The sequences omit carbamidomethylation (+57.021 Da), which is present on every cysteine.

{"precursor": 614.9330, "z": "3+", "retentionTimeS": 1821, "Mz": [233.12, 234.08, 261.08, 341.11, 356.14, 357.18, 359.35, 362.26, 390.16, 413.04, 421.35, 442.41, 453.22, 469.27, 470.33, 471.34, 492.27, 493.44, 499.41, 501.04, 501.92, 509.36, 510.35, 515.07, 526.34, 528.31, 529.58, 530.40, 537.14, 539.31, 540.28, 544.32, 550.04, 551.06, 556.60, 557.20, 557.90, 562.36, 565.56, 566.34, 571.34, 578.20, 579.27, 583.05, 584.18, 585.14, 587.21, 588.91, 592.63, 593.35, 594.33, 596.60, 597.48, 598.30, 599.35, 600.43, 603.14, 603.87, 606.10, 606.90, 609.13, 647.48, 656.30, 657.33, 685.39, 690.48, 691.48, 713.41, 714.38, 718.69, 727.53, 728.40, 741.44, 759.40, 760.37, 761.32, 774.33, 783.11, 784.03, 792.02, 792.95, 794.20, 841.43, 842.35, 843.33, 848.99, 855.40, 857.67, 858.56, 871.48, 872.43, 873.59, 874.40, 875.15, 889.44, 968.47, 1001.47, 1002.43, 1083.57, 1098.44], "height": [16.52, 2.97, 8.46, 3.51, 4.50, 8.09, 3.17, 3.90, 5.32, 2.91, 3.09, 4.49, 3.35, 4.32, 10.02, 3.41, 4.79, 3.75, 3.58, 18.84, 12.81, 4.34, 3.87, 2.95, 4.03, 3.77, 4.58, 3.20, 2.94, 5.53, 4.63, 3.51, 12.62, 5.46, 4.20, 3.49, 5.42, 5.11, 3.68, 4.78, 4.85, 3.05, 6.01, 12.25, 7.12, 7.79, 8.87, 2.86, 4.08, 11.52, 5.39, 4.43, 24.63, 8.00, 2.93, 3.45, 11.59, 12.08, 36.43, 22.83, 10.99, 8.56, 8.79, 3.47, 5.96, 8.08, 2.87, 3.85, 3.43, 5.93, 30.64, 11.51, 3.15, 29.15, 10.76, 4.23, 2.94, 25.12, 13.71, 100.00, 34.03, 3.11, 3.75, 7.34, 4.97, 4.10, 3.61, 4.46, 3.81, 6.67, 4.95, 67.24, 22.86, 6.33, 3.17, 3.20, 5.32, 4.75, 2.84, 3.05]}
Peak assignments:
  656.30 y5
  841.43 y7 +GK
  1001.47 y8 +C
  501.04 y8²⁺
  647.48 y10²⁺ +YE
  727.53 y11²⁺ +C
  792.02 y12²⁺ +E
  873.59 y13²⁺ +Y
  261.08 b2 +PY
  390.16 b3 +E
  550.04 b4 +C
  357.18 b5²⁺ +Y
  233.12 a2
  609.13 prec-H2O³⁺
  551.06 b4 13C
  657.33 y5 13C
Call: PYECYECGKFFSQK
Chance of being right: 0.99
Modified residues: only the fixed ones | Molecular formula: C83H115N19O25S2 | Calculated monoisotopic mass: 1841.7753 Da | Cleavages seen: 8 of 13 | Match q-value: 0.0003 | Neutral mass: 1841.777 Da

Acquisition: Experimental condition: run type: standard; material: synthetic tryptic peptide pool. Peptides were fragmented with CID and the spectra were recorded on Orbitrap Fusion ETD. MS2 resolution: low (0.5 m/z tolerance). The sample consists of synthetic peptides.